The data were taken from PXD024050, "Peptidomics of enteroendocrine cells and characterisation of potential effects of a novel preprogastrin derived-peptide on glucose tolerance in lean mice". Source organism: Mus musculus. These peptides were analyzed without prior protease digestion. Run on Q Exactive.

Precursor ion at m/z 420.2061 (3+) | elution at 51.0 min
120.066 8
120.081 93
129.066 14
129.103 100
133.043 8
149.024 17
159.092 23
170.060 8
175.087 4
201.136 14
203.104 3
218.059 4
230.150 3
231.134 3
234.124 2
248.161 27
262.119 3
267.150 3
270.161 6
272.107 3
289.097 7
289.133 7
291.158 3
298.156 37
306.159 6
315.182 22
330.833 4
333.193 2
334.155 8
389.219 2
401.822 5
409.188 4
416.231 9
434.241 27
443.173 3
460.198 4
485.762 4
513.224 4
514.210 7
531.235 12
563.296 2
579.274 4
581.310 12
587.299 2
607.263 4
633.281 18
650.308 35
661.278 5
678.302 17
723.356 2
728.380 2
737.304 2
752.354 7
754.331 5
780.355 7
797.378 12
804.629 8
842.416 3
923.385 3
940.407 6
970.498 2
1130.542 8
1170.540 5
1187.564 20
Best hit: AGC[Carbamidomethyl]KNFFWKT, almost certain, 99%
Mods: carbamidomethylation on C3; Molecular formula: C59H83N15O14S; Precursor mass error: +0.0 ppm; Share of listed intensity explained: 59%; Bonds covered: 9 of 9; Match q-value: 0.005; Protein match: Somatostatin (Sst, P60041); Protein positions: 103-112; Precursor neutral mass: 1257.596 Da
Peak assignments:
* 120.066 = y(1)
* 120.081 = imm(F)
* 129.066 = b(2)
* 133.043 = imm(C(cam))
* 159.092 = imm(W)
* 218.059 = int(GC[Carbamidomethyl])
* 230.150 = y(2)-18
* 231.134 = y(2)-17
* 234.124 = int(NF-28)
* 248.161 = y(2)
* 262.119 = int(NF)
* 289.097 = b(3)
* 289.133 = int(C[Carbamidomethyl]K)
* 291.158 = y(4)^2
* 306.159 = int(FW-28)
* 315.182 = int(WK)
* 334.155 = int(FW)
* 409.188 = int(NFF)
* 416.231 = y(3)-18
* 434.241 = y(3)
* 460.198 = int(GC[Carbamidomethyl]KN)
* 485.762 = y(7)^2
* 513.224 = b(5)-18
* 514.210 = b(5)-17
* 531.235 = b(5)
* 563.296 = y(4)-18
* 581.310 = y(4)
* 650.308 = a(6)
* 661.278 = b(6)-17
* 678.302 = b(6)
* 728.380 = y(5)
* 842.416 = y(6)
* 1130.542 = y(8)
* 1170.540 = y(9)-17
* 1187.564 = y(9)